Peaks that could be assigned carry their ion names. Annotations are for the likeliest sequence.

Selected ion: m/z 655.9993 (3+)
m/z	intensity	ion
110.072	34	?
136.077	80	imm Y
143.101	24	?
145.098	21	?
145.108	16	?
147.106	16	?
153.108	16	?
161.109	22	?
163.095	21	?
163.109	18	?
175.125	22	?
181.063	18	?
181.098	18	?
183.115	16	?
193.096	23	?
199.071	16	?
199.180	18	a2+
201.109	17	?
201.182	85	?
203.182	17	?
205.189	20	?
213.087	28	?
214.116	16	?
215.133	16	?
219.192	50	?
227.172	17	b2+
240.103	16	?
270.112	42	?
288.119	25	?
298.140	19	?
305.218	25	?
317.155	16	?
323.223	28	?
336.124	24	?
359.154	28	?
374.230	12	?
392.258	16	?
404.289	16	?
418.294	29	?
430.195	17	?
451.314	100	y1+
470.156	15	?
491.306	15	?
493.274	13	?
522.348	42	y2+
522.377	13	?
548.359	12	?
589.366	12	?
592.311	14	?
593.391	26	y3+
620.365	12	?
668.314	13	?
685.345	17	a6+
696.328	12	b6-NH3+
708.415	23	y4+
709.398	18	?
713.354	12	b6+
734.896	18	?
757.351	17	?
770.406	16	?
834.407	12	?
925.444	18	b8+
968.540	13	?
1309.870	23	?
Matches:
- LLEQDNPDLGYDAAK[iTRAQ8plex] - 99%
PTMs: an iTRAQ 8-plex tag on K15
Chemical formula: C79[13C]7H136N21[15N]O30
Theoretical neutral mass: 1964.9998 Da
Error: -12.1 ppm
Explained intensity: 25%
Bonds covered: 7 of 14
Observed mass: 1964.976 Da

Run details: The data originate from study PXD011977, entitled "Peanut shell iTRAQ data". The sample analysed here came from Arachis hypogaea. The sample: run type: fraction series; material: shell; extract: high-pH reversed-phase peptide fraction; itraq channels: mixed treatment conditions. enzyme=trypsin. The mass spectrometer used for acquisition was TripleTOF 5600.